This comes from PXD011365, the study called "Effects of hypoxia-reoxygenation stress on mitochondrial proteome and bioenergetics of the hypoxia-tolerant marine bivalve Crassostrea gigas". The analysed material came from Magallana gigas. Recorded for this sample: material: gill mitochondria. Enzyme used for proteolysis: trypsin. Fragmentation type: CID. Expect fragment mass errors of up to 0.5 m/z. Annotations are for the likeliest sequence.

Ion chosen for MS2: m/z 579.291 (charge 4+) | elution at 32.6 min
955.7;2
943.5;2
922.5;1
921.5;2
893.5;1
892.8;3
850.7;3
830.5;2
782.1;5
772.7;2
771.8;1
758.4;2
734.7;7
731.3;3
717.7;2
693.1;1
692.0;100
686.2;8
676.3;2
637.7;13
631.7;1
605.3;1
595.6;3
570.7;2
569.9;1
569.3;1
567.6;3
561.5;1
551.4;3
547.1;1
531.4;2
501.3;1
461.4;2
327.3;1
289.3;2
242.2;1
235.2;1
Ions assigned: 717.7 is y11++; 782.1 is y12++ +E; 850.7 is y13++ +H; 637.7 is y15+++ +PL; 692.0 is y16+++ +Y
Top hit: LKYPLHENERENMEIENR
Confidence: 0.99
Modifications: none
Theoretical neutral mass: 2313.1172 Da
Cleavages seen: 5 of 17
Neutral mass: 2313.135 Da
Residues the ladder does not order: L1-K2, P4-L5, N8-R18